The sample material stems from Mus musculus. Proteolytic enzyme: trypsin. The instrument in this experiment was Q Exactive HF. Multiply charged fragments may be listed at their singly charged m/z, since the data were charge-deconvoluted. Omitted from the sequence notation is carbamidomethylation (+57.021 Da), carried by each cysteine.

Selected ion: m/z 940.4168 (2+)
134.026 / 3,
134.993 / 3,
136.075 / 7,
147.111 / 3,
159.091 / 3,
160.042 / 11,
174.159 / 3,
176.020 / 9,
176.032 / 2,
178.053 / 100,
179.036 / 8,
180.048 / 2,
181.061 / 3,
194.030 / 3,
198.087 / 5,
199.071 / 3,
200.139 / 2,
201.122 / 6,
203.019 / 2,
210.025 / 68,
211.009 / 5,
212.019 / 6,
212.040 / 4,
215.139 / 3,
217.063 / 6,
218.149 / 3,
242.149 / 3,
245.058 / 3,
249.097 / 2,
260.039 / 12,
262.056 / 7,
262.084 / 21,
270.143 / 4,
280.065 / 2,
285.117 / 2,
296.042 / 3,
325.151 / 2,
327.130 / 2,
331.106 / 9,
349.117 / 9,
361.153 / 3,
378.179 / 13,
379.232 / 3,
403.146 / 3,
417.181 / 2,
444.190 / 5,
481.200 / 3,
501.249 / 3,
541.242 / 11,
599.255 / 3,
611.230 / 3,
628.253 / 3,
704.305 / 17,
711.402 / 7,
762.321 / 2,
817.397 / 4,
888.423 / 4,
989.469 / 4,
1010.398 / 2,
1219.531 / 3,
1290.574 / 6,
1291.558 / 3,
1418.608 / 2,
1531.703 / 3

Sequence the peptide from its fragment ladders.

Given a precursor m/z of 940.4168 and a charge of 2+, the neutral mass equals 1878.819 Da.

y series, read from the C-terminus, beginning at water plus a proton (19.018):
y1 147.111: +128.093 = K
y2 218.149: +71.038 = A
y3 378.179: +160.030 = C(+57.02)
y4 541.242: +163.063 = Y
y5 704.305: +163.063 = Y
y6 817.397: +113.092 = L/I
y7 888.423: +71.026 = A
y8 989.469: +101.046 = T
y10 1219.531: +230.062 = possibly D + D
y11 1290.574: +71.043 = A
y13 1531.703: +241.129 = a gap (could be L/I + Q, in either order)
Whole peptide (MH+) minus the last y ion: 348.12 = a gap, left open

b series (read from the N-terminus; start 1.007, a proton):
b2 262.084: +261.077 = a gap (could be C(+57.02) + T, or M(+15.99) + N, in either order)
b3 349.117: +87.033 = S

Sequence with mass gaps: <gap 261.077>S<gap 241.129>A<gap 230.062>TALYYCAK. I and L are not distinguished.

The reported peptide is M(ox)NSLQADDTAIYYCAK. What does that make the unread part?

M(ox)N weighs 261.078, for the gap of 261.077.
LQ weighs 241.143, for the gap of 241.129.
DD weighs 230.054, for the gap of 230.062.
Calculated mass 1878.813 Da; observed 1878.819 Da.

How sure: 99%
Fragment annotation: Y immonium (136.08) | y1 (147.11) | b2-CH4SO (198.09) | y2-H2O (200.14) | y2-NH3 (201.12) | y2 (218.15) | b2-NH3 (245.06) | b2 (262.08) | b3-CH4SO (285.12) | b3-H2O (331.11) | b3 (349.12) | y3-NH3 (361.15) | y3 (378.18) | internal ADDT (403.15) | b4-H2O (444.19) | y4 (541.24) | y5 (704.31) | y6 (817.40) | y7 (888.42) | y8 (989.47) | y10 (1219.53) | y11 (1290.57) | y12 (1418.61) | y13 (1531.70)